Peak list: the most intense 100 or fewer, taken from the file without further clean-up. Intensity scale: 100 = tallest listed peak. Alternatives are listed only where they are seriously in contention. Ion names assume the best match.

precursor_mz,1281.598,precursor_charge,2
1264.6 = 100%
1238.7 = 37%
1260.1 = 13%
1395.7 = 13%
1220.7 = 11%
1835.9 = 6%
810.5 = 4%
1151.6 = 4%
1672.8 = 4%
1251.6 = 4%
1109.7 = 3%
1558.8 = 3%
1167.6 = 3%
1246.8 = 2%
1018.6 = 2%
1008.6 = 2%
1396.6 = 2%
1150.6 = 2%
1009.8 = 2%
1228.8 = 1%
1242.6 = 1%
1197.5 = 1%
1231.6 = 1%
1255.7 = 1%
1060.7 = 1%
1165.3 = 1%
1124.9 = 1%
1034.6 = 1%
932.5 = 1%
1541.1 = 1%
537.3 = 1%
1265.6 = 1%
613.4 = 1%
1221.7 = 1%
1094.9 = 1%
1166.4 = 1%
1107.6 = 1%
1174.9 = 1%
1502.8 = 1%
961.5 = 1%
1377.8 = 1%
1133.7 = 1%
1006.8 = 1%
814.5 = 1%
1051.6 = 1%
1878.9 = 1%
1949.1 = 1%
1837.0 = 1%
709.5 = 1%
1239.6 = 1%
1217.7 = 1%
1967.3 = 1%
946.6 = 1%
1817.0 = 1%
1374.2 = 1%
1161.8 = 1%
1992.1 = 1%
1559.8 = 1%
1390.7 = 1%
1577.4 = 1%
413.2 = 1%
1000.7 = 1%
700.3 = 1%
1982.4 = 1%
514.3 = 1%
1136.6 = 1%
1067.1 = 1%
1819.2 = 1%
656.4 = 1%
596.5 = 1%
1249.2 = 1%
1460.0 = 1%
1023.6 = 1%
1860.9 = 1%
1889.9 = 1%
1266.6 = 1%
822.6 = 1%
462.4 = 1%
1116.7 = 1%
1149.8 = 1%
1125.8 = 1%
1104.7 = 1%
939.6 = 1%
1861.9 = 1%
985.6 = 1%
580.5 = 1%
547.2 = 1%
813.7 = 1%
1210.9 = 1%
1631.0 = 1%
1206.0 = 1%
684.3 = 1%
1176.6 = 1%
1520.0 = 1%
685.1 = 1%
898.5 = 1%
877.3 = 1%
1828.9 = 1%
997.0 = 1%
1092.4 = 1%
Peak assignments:
b10 1167.6
b11-H2O 1246.8
b11 1264.6
b11 13C 1265.6
y12 1395.7
y12 13C 1396.6
y13 1558.8
y13 13C 1559.8
y14 1672.8
y15 1835.9
y15 13C 1837.0
Best candidate: [Carbamyl]-GNVVNSIYNYPTHQTFFSSSEK - medium, 80%

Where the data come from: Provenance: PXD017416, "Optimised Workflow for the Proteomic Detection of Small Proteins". The biological material was derived from Bacillus subtilis subsp. subtilis str. 168. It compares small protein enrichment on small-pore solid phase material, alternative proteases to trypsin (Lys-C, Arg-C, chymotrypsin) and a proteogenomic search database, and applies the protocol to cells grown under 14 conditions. Experimental condition: strain: 168 trp+; material: cells; extract: Lys-C digest; method: LTQ Orbitrap Elite, CID. Digestion protease: trypsin. Fragmentation: CID. Fragment masses are of low resolution, good to about 0.5 m/z.